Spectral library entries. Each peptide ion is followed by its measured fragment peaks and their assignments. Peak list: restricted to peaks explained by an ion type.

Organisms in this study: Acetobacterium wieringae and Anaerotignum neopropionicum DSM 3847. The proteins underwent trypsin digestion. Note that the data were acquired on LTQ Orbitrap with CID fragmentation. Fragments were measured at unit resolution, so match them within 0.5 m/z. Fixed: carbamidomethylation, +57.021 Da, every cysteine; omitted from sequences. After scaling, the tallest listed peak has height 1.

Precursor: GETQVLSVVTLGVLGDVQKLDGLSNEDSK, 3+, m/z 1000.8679
679.36 (0.120) "y6",
796.46 (0.118) "b8-H2O",
802.84 (0.118) "y15^2+",
849.34 (0.224) "y8",
908.97 (0.319) "y17^2+",
937.56 (0.257) "y18^2+",
962.83 (0.117) "b19^2+",
1044.66 (0.272) "y20^2+",
1094.14 (0.758) "y21^2+",
1127.53 (0.162) "b11",
1143.52 (0.340) "y22^2+",
1187.19 (0.435) "y23^2+",
1243.79 (1.000) "y24^2+",
1293.35 (0.408) "y25^2+",
1407.94 (0.144) "y27^2+",
1427.60 (0.098) "b28^2+"
Confidence: 99%